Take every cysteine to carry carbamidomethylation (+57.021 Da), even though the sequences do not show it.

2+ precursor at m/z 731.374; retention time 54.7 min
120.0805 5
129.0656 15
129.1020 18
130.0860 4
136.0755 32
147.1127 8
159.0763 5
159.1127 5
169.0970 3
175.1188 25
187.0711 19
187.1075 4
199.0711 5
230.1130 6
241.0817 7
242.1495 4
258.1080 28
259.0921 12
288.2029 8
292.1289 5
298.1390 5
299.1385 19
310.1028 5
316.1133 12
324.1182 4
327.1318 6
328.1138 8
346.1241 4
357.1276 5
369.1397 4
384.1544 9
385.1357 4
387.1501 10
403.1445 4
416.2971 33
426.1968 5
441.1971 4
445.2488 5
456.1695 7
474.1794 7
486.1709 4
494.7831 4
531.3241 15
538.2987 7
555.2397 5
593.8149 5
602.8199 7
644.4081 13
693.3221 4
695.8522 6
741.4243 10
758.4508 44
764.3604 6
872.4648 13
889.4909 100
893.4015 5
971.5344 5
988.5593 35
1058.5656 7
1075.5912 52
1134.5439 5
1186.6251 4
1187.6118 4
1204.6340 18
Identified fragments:
y7: 889.4909
y9: 1075.5912
y6: 758.4508
y8: 988.5593
y3: 416.2971
b3: 258.1080
y1: 175.1188
internal GE: 187.0711
y10: 1204.6340
b2: 129.0656
y4: 531.3241
y5: 644.4081
y7-NH3: 872.4648
internal EE: 259.0921
internal GEE: 316.1133
b4: 387.1501
y6-NH3: 741.4243
y2: 288.2029
internal EES-H2O: 328.1138
b5-H2O: 456.1695
y9²⁺: 538.2987
b5: 474.1794
y9-NH3: 1058.5656
internal EE-H2O: 241.0817
y10²⁺: 602.8199
a3: 230.1130
y12²⁺: 695.8522
y7²⁺: 445.2488
b6-H2O: 555.2397
y8-NH3: 971.5344
internal GE-CO: 159.0763
y10-H2O²⁺: 593.8149
internal SV-CO: 159.1127
b4-H2O: 369.1397
y10-H2O: 1186.6251
internal EES: 346.1241
y8²⁺: 494.7831
internal GEES: 403.1445
internal SV: 187.1075
y10-NH3: 1187.6118
internal SV-H2O: 169.0970
Leading candidate: AGEESVMNLDKLR, probability 0.99
Mods: none; Elemental formula: C60H104N18O22S; Theoretical neutral mass: 1460.7293 Da; Protein match: Succinate dehydrogenase [ubiquinone] flavoprotein subunit, mitochondrial (SDHA, P31040); Organism: Homo sapiens; Observed mass: 1460.733 Da; Order taken from the database: none

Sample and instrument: Biological source: Homo sapiens. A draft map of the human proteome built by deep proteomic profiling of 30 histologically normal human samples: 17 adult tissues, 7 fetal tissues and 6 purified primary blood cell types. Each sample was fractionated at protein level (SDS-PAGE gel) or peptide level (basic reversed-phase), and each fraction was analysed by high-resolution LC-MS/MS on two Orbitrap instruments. Recorded for this sample: clinical group: histologically normal; time: fetal; material: liver; extract: basic reversed-phase peptide fractionation; method: basic reversed-phase fractionation, LTQ Orbitrap Elite; fraction: 20. MS/MS fragmentation: HCD.